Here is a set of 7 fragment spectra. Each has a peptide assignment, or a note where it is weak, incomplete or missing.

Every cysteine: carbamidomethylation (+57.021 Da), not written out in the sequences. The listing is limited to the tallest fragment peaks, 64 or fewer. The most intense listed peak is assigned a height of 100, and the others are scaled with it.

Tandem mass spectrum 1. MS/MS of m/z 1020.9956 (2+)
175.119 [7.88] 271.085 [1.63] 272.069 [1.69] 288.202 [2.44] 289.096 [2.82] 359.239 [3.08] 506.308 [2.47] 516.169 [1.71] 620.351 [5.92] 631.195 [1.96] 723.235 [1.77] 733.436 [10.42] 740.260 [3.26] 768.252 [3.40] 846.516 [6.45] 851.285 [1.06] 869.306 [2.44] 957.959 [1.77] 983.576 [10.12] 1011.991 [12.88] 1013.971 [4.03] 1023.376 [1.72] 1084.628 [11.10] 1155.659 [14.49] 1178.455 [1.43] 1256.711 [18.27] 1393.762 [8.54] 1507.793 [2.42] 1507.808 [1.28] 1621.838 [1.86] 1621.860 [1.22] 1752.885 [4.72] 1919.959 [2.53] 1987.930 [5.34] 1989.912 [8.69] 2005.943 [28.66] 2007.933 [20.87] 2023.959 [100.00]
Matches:
#1 QCMNNHTATHILNFALR	99%
Mods: only the fixed ones
Cleavages seen: 15 of 16
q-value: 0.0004
Protein's organism: Nematostella vectensis
Interpreted peaks: 175.119 y_1+ | 288.202 y_2+ | 359.239 y_3+ | 506.308 y_4+ | 620.351 y_5+ | 733.436 y_6+ | 846.516 y_7+ | 983.576 y_8+ | 1084.628 y_9+ | 1155.659 y_10+ | 1256.711 y_11+ | 1393.762 y_12+ | 1507.808 y_13+ | 1621.860 y_14+ | 1752.885 y_15+ | 289.096 b_2+ | 271.085 b_2-H2O+ | 272.069 b_2-NH3+ | 516.169 b_4-H2O+ | 631.195 b_5-NH3+ | 768.252 b_6-NH3+ | 869.306 b_7-NH3+ | 1178.455 b_10-NH3+ | 1011.991 precursor-H2O++

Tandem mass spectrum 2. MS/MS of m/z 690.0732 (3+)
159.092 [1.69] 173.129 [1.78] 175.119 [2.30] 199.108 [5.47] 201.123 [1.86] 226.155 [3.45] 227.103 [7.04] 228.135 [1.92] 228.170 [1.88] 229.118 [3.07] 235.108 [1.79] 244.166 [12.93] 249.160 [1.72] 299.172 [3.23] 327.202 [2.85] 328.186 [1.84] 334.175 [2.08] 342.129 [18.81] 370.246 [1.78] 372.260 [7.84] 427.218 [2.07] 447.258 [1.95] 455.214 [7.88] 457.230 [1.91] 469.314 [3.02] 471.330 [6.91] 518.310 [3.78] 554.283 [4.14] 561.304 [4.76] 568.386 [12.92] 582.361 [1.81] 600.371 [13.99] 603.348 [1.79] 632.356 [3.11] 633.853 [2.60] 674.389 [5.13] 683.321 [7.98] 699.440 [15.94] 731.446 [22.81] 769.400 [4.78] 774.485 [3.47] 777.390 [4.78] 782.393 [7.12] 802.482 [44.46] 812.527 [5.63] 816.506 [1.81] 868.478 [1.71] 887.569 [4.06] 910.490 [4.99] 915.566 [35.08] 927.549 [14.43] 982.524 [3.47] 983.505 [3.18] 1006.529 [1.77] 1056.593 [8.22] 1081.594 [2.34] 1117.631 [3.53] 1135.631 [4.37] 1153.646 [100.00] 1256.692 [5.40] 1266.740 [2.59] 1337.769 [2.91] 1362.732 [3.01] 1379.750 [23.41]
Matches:
#1 KIGAVVYALPEDLVEVKPK	99%
Mods: none
Cleavages seen: 14 of 18
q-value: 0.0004
Interpreted peaks: 244.166 y_2+ | 372.260 y_3+ | 471.330 y_4+ | 600.371 y_5+ | 699.440 y_6+ | 812.527 y_7+ | 927.549 y_8+ | 1056.593 y_9+ | 1153.646 y_10+ | 1266.740 y_11+ | 1337.769 y_12+ | 370.246 b_4+ | 469.314 b_5+ | 568.386 b_6+ | 731.446 b_7+ | 802.482 b_8+ | 915.566 b_9+ | 1256.692 b_12+ | 582.361 y_5-H2O+ | 1135.631 y_10-H2O+ | 226.155 b_5-H2O++ | 774.485 a_8+ | 887.569 a_9+ | 199.108 internal PE-CO | 201.123 internal DL-CO | 227.103 internal PE | 228.135 internal GAV | 228.170 internal VK | 229.118 internal DL | 235.108 internal YA | 327.202 internal GAVV | 328.186 internal DLV | 334.175 internal VYA | 342.129 internal PED | 447.258 internal VYAL | 455.214 internal LPED | 457.230 internal EDLV | 554.283 internal PEDLV | 683.321 internal PEDLVE

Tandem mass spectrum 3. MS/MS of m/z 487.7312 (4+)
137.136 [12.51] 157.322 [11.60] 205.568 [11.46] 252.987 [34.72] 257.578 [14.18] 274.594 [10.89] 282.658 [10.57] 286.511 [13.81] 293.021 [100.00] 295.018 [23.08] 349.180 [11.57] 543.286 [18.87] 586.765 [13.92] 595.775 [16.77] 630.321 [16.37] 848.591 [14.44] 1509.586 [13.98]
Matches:
#1 QSLGHGQHGSGSGQSPSPSR	60%
#2 something else	40%
Interpreted peaks: 543.286 y_5+ | 630.321 y_6+ | 595.775 b_13++ | 586.765 b_13-H2O++

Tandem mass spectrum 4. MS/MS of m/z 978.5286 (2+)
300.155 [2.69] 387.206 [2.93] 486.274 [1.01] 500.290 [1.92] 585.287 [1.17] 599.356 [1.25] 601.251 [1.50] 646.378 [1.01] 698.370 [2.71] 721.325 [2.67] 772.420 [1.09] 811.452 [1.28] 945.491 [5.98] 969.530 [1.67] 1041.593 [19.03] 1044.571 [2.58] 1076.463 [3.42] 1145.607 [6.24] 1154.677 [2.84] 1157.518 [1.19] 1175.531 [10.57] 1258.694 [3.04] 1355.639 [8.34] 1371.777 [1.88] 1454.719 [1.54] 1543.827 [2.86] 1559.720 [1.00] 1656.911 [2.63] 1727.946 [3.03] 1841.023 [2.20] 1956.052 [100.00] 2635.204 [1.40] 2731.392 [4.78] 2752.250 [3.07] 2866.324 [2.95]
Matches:
#1 DIALGDLITVGQCRPLSK	99%
Mods: only the fixed ones
Cleavages seen: 9 of 17
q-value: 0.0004
Protein's organism: Nematostella vectensis
Interpreted peaks: 945.491 y_8+ | 1044.571 y_9+ | 1145.607 y_10+ | 1258.694 y_11+ | 1371.777 y_12+ | 1543.827 y_14+ | 772.420 y_14++ | 1656.911 y_15+ | 1727.946 y_16+ | 1841.023 y_17+ | 300.155 b_3+ | 585.287 b_6+ | 698.370 b_7+ | 811.452 b_8+ | 969.530 precursor-H2O++ | 1956.052 precursor+

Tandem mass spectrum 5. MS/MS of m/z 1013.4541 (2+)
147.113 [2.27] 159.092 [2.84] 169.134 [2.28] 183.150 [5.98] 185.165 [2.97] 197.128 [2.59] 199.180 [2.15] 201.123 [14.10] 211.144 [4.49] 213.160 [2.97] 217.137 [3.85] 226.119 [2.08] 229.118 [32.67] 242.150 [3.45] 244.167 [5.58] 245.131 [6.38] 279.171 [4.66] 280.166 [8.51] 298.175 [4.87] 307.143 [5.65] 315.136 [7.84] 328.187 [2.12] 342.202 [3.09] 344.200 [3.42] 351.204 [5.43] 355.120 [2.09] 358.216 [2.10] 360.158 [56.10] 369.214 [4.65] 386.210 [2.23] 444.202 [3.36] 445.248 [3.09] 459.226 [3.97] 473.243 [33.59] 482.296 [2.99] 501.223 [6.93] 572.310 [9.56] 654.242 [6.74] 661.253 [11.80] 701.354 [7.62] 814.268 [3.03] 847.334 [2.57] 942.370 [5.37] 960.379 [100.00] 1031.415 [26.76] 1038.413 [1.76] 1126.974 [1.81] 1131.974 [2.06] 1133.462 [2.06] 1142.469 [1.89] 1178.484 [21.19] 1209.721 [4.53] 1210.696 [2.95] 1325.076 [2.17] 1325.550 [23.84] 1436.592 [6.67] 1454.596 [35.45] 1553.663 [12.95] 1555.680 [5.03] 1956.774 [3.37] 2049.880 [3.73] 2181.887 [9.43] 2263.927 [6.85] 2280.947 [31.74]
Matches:
#1 DIMLVEFFAP[Oxidation]WCGHCK	90%
#2 DIMLVEFFAPW[Oxidation]CGHCK	10%
Mods: oxidation on P10
Cleavages seen: 14 of 15
Protein's organism: Nematostella vectensis
Interpreted peaks under the best match: 147.113 y_1+ | 307.143 y_2+ | 444.202 y_3+ | 501.223 y_4+ | 661.253 y_5+ | 847.334 y_6+ | 960.379 y_7+ | 1031.415 y_8+ | 1178.484 y_9+ | 1325.550 y_10+ | 1454.596 y_11+ | 1553.663 y_12+ | 229.118 b_2+ | 360.158 b_3+ | 473.243 b_4+ | 572.310 b_5+ | 701.354 b_6+ | 1436.592 y_11-H2O+ | 201.123 a_2+ | 445.248 a_4+ | 185.165 internal LV-CO | 213.160 internal LV | 217.137 internal IM-CO | 245.131 internal IM | 342.202 internal LVE | 344.200 internal MLV | 355.120 internal CGH | 358.216 internal IML | 654.242 internal P[Oxidation]WCGH | 159.092 W immonium

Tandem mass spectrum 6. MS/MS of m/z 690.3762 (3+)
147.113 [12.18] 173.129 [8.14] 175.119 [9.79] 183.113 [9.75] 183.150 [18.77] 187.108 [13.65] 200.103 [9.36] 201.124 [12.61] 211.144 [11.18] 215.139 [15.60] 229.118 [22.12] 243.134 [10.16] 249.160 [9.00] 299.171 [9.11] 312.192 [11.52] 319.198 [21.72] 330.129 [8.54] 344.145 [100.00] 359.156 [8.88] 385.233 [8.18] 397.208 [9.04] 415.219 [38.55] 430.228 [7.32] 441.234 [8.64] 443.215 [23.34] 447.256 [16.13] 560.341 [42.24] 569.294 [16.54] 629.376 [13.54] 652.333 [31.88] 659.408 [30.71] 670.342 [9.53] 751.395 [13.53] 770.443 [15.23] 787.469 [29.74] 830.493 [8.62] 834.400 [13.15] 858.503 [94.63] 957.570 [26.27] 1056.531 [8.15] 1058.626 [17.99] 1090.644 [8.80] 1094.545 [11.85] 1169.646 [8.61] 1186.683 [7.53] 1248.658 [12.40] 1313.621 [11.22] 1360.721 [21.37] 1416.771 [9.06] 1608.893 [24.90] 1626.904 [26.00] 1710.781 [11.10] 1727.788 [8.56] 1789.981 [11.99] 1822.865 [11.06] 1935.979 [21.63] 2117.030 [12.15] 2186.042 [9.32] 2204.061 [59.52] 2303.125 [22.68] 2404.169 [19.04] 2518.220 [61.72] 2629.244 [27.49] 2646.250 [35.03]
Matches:
#1 IDDVPITEQTVAQVLQTAK	99%
Mods: none
Cleavages seen: 14 of 18
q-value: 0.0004
Protein's organism: Nematostella vectensis
Interpreted peaks: 147.113 y_1+ | 319.198 y_3+ | 447.256 y_4+ | 560.341 y_5+ | 659.408 y_6+ | 787.469 y_7+ | 858.503 y_8+ | 957.570 y_9+ | 1058.626 y_10+ | 1186.683 y_11+ | 1416.771 y_13+ | 1626.904 y_15+ | 229.118 b_2+ | 344.145 b_3+ | 443.215 b_4+ | 430.228 y_4-NH3+ | 770.443 y_7-NH3+ | 385.233 y_7-H2O++ | 1169.646 y_11-NH3+ | 1608.893 y_15-H2O+ | 1094.545 b_10-H2O+ | 201.124 a_2+ | 415.219 a_4+ | 183.150 internal PI-CO | 200.103 internal AQ | 211.144 internal PI | 215.139 internal IT | 299.171 internal VAQ | 312.192 internal PIT | 330.129 internal DDV | 359.156 internal TEQ | 441.234 internal PITE | 569.294 internal PITEQ | 670.342 internal PITEQT

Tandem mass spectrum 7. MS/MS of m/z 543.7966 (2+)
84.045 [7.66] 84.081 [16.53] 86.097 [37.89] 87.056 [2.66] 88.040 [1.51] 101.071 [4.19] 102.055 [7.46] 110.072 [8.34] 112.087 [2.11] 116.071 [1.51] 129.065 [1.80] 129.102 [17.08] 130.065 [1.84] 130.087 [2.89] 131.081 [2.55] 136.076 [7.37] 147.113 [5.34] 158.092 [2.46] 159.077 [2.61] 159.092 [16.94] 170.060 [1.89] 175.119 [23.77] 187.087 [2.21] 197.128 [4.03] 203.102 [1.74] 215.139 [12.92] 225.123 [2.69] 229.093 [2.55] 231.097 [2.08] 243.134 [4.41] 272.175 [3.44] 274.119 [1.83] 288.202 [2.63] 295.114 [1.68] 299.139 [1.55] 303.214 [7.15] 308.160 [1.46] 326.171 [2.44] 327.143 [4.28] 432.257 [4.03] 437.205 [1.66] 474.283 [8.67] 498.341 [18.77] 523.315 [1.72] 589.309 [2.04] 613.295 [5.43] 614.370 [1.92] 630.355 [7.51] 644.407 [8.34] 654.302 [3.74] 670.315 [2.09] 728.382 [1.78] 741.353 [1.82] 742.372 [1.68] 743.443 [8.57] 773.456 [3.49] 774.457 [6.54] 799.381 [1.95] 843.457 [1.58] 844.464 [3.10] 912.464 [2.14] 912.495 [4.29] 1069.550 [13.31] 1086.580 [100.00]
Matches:
#1 NNLRDWLR	60%
#2 something else	40%
Interpreted peaks: 175.119 y_1+ | 288.202 y_2+ | 474.283 y_3+ | 589.309 y_4+ | 229.093 b_2+ | 613.295 b_5+ | 799.381 b_6+ | 912.464 b_7+ | 158.092 y_1-NH3+ | 728.382 y_5-NH3+ | 87.056 a_1+ | 1086.580 precursor+ | 86.097 L/I immonium | 88.040 D immonium | 112.087 R-NH3 immonium | 159.092 W immonium

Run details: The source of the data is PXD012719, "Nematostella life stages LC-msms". The sample is from Nematostella vectensis. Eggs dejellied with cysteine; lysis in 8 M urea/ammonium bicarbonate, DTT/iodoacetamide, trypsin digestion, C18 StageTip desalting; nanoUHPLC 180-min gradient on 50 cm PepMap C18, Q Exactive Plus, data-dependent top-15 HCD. Peptides were generated by digestion with trypsin. These are deconvoluted peaks, so an ion of higher charge, the precursor included, can appear at its 1+ m/z.